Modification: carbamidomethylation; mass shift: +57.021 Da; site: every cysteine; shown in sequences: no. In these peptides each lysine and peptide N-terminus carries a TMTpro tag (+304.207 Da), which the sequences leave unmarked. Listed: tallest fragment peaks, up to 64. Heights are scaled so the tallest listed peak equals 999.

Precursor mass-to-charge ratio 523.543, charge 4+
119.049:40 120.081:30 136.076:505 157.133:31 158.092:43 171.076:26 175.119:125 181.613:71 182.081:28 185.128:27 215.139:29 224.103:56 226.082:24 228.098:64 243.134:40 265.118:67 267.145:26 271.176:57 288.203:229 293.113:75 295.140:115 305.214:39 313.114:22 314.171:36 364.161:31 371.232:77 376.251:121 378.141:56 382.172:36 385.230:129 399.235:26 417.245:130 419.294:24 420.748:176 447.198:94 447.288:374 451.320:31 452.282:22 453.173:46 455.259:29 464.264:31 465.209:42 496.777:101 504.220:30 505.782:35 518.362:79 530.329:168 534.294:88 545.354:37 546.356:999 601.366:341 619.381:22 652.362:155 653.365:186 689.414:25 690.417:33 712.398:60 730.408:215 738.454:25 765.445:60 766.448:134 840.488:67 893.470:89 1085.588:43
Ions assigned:
175.119: y1
288.203: y2
417.245: y3
530.329: y4
601.366: y5
730.408: y6
893.470: y7
376.251: b1
447.288: b2
546.356: b3
840.488: b7
1085.588: b10
158.092: y1-NH3
271.176: y2-NH3
399.235: y3-H2O
712.398: y6-H2O
419.294: a2
518.362: a3
157.133: internal AL-CO
185.128: internal AL
215.139: internal LE-CO
224.103: internal PS[Dehydrated]G
243.134: internal LE
265.118: internal YE-CO
293.113: internal YE
295.140: internal PS[Dehydrated]GA
314.171: internal EAL
382.172: internal PS[Dehydrated]GAS
136.076: Y immonium
305.214: intact tag
Possible peptides:
#1 AAVPS[Dehydrated]GASTGIYEALELR, probability 0.85
Theoretical neutral mass: 2090.1333 Da; Intensity explained: 68%; Bond coverage: 12 of 17; Observed mass: 2090.143 Da; Order taken from the database: P4-A7, S8-G10

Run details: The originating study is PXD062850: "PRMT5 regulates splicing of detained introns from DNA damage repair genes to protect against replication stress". Species of origin: Homo sapiens. Sample details: material: Merkel cell carcinoma cells. Digestion: trypsin. The mass spectrometer used was Orbitrap Eclipse, with HCD as the fragmentation method.